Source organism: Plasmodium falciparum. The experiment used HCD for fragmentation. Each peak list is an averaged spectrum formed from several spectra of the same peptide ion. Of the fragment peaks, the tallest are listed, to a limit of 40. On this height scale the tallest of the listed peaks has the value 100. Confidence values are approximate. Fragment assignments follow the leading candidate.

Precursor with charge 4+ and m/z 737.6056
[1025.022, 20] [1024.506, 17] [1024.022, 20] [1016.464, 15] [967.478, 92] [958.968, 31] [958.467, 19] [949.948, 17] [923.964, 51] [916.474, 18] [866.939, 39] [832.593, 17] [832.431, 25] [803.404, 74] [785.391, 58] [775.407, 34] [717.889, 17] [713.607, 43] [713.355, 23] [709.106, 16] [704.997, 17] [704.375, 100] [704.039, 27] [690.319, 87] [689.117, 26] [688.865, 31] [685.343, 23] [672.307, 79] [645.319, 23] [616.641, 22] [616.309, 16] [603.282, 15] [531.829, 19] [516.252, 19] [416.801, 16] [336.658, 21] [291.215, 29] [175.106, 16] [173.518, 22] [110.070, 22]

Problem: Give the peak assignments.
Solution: 832.593 is y4, 416.801 is y4^2+, 531.829 is y6^2+, 717.889 is y9^2+, 775.407 is y10^2+, 832.431 is y11^2+, 1016.464 is y14^2+, 516.252 is b3, 603.282 is b4, 690.319 is b5, 803.404 is b6, 916.474 is b7, 866.939 is y12-98^2+, 923.964 is y13-98^2+, 967.478 is y14-98^2+, 1024.022 is y15-98^2+, 672.307 is b5-18, 785.391 is b6-18, 1024.506 is y15-98^2+ isotope, 1025.022 is y15-98^2+ 2nd isotope

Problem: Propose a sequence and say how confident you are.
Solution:
1) (+144.10)-NQESSILSNS(+79.97)NDEQDDDK(+144.10)K(+144.10)LR (fairly high, 95%)
2) (+144.10)-NQESSILS(+79.97)NSNDEQDDDK(+144.10)K(+144.10)LR (very low, 5%)